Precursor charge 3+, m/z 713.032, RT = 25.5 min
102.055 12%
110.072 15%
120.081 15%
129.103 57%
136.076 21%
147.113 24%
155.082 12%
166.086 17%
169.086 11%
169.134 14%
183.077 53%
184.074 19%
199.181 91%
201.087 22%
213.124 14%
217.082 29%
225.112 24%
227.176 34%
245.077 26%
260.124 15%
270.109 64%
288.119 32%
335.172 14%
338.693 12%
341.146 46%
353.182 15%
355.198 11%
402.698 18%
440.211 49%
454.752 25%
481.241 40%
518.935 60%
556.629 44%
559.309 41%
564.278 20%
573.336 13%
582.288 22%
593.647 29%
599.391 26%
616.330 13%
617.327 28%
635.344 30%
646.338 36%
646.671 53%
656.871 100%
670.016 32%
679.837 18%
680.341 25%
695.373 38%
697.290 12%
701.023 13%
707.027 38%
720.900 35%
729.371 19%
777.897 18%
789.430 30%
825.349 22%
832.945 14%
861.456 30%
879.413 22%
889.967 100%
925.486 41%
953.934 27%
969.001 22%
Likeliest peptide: (ac)-SASAGGSHQPSQSRAIPTRTV (very likely)
Formula: C87H145N31O32; Monoisotopic mass: 2136.0672 Da; Share of listed intensity explained: 45%; Backbone bonds with an ion: 10 of 20; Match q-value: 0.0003; Observed mass: 2136.074 Da; Residues whose order the peaks leave open: P10-I16, P17-V21
Fragment assignments: [(102.06, "a(1)"), (110.07, "H immonium"), (183.08, "b(2)-18"), (201.09, "b(2)"), (260.12, "a(3)"), (270.11, "b(3)-18"), (288.12, "b(3)"), (341.15, "b(4)-18"), (573.34, "y(5)"), (617.33, "y(18)(3+)"), (646.34, "y(19)(3+)"), (646.67, "y(19)(3+)+i"), (656.87, "y(12)(2+)"), (670.02, "y(20)(3+)"), (697.29, "b(8)"), (707.03, "parent-18(3+)"), (720.90, "y(13)(2+)"), (789.43, "y(14)(2+)"), (825.35, "b(9)"), (832.95, "y(15)(2+)"), (861.46, "y(16)(2+)"), (889.97, "y(17)(2+)"), (925.49, "y(18)(2+)"), (969.00, "y(19)(2+)")]

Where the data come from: Taxon: Mus musculus. Sample conditions: material: brain; strain: C57BL/KS; genotype: Lepr db/+; health: lean control; time: age 15 weeks. Keep in mind that nobody digested this sample with a protease before measuring it. Note that fragmentation was by HCD.